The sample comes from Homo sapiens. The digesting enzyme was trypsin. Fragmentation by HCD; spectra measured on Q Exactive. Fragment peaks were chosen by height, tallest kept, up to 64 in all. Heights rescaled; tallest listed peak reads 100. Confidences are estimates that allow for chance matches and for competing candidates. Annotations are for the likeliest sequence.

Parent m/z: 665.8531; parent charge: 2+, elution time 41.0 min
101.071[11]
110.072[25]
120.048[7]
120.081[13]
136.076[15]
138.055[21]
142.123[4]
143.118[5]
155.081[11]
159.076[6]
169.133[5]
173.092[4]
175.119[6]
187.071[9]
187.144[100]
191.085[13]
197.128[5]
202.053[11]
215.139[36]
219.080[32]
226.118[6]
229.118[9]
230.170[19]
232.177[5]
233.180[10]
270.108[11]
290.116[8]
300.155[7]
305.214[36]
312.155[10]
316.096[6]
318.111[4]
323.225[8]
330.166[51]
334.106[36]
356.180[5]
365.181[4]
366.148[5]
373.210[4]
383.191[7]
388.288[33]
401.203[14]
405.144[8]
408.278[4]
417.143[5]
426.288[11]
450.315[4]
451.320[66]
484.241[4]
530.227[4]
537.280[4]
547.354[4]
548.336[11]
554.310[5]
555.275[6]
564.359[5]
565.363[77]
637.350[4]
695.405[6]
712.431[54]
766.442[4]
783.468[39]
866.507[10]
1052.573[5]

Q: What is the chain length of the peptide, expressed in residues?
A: A total of 9 residues.

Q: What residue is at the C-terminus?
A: Lysine (K)

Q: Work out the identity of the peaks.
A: 120.08 is immonium F; 159.08 is DA-CO internal; 187.07 is DA internal; 187.14 is a2+; 191.09 is AM[+15.9949]-CO internal; 197.13 is b2-H2O+; 215.14 is b2+; 219.08 is AM[+15.9949] internal; 229.12 is LD internal; 290.12 is AM[+15.9949]A internal; 300.16 is LDA internal; 305.21 is tag ion; 312.16 is b3-H2O+; 330.17 is b3+; 334.11 is DAM[+15.9949] internal; 366.15 is M[+15.9949]AF internal; 373.21 is a4+; 383.19 is b4-H2O+; 401.20 is b4+; 405.14 is DAM[+15.9949]A internal; 451.32 is y1+; 484.24 is b5-CH4SO+; 530.23 is b5-H2O+; 547.35 is y2-H2O+; 548.34 is y2-NH3+; 555.28 is b6-CH4SO+; 565.36 is y2+; 695.41 is y3-NH3+; 712.43 is y3+; 766.44 is y4-NH3+; 783.47 is y4+; 866.51 is y5-CH4SO+; 1052.57 is y7-CH4SO+

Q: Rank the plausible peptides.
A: TLDAM[+15.9949]AFNK[+304.2071]
Certainty: 99%

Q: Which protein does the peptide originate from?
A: Beta-hexosaminidase subunit beta (HEXB, P07686), residues 222 to 230.

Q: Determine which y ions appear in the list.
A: y1, y2, y3 and y4.